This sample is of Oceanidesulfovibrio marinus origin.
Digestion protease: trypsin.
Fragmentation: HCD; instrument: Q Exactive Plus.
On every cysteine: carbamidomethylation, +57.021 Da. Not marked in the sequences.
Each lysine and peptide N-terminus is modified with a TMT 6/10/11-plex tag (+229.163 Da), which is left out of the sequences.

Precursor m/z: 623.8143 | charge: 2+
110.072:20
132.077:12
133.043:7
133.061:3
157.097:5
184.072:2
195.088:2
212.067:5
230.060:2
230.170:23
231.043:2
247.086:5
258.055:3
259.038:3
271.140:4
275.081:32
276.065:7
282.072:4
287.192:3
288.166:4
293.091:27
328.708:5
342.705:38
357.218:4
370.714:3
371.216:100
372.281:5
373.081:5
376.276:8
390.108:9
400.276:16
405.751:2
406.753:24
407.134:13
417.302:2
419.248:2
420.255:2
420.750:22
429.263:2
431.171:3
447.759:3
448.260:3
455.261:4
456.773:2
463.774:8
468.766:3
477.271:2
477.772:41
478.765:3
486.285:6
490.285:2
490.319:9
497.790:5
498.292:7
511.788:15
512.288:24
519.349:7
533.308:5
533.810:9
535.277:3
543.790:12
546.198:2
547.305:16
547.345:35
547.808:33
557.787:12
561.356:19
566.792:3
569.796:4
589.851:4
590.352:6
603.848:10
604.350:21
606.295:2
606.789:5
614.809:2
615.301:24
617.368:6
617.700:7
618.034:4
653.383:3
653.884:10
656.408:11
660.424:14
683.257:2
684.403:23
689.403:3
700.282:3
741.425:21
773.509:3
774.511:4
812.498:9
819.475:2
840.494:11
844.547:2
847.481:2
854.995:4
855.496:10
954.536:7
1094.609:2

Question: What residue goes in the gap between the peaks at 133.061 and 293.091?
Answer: Delta = 160.030; match: cysteine (C) with carbamidomethylation (residue mass 160.031).

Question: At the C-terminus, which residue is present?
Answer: N, asparagine.

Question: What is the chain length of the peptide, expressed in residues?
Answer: 9 residues.

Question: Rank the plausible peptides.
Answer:
#1 GLFHGVNCN (0.99)

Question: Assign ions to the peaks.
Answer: {"371.216": "b5++", "477.772": "b7++", "342.705": "b4++", "547.345": "b3+", "275.081": "y2-H2O+", "293.091": "y2+", "615.301": "parent-NH3++", "230.170": "intact tag", "684.403": "b4+", "420.750": "b6++", "741.425": "b5+", "110.072": "H immonium", "400.276": "b2+", "407.134": "y3+", "557.787": "b8++", "656.408": "a4+", "840.494": "b6+", "390.108": "y3-NH3+", "812.498": "a6+", "276.065": "y2-NH3+", "519.349": "a3+", "133.043": "C(cam) immonium", "954.536": "b7+", "372.281": "a2+", "157.097": "GV internal", "271.140": "GVN internal", "287.192": "b1+", "468.766": "b7-H2O++", "431.171": "GVNC internal", "133.061": "y1+", "700.282": "y6+", "614.809": "parent-H2O++", "546.198": "y5-NH3+", "683.257": "y6-NH3+", "195.088": "HG internal"}

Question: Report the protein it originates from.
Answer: Pyridine nucleotide-disulfide oxidoreductase (E8L03_03750, A0ABX6NCM5), residues 460 to 468.

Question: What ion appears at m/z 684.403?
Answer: Assignment for m/z 684.403: b4+, i.e. the first 4 residues (GLFH), charge 1+.

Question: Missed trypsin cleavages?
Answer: No missed cleavages.

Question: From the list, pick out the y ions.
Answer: y1, y2, y3 and y6.